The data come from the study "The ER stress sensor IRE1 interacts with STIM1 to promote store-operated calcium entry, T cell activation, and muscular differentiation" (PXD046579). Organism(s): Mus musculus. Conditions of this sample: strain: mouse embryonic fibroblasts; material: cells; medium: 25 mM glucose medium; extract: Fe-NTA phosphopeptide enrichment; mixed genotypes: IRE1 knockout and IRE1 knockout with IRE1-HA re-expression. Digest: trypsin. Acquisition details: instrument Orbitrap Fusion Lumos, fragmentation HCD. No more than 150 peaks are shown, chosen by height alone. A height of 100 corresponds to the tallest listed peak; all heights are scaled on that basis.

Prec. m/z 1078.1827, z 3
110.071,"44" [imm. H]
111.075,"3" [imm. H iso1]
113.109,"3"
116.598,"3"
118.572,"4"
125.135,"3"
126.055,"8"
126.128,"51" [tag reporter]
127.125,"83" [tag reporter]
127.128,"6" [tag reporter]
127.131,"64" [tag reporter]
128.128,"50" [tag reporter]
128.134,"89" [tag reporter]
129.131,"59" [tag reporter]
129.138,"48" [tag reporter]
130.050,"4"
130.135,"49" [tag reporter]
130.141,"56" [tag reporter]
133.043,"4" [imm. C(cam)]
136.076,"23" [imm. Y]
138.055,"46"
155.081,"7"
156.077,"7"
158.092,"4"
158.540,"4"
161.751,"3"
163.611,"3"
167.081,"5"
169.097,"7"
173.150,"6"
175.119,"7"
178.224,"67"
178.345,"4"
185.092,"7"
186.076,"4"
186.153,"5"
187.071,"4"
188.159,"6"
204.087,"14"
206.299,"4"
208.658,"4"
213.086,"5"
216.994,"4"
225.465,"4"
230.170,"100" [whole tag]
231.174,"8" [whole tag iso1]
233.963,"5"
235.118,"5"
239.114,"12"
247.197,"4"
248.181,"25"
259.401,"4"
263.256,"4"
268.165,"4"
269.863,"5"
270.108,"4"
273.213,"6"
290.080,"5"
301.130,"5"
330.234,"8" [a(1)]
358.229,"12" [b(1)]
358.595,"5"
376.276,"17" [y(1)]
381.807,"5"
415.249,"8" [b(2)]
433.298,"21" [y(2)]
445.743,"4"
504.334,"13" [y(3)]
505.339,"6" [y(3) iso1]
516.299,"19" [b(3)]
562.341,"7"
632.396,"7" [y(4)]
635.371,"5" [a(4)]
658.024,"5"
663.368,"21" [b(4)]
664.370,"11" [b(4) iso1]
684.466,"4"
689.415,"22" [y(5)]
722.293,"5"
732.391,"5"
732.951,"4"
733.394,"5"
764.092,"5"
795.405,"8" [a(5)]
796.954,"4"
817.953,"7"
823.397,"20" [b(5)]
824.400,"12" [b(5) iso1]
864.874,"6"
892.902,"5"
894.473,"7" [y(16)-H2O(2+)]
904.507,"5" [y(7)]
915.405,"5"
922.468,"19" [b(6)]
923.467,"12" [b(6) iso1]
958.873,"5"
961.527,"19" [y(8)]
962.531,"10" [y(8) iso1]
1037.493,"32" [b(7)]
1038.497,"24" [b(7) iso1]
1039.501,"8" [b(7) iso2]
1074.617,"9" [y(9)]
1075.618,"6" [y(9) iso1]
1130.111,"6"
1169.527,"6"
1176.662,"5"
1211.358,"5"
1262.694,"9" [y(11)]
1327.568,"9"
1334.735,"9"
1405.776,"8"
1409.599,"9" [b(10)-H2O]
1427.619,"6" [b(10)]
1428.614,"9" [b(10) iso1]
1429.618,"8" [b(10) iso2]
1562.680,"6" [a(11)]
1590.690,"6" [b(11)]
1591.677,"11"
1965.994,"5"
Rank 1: [+229.1629]-QGTFC[+57.0215]VDC[+57.0215]ETYHTAASTLGSQGQAGK[+229.1629]
Confidence: secure
Could also be: none close
Mods: a TMT 6/10/11-plex tag on the N-terminus, carbamidomethylation on C5, carbamidomethylation on C8 and a TMT 6/10/11-plex tag on K26
Theoretical neutral mass: 3231.5331 Da
Mass error: -2.1 ppm
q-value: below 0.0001
Order not shown by the fragments: C8-T10, H12-A15, S16-T17, S20-Q21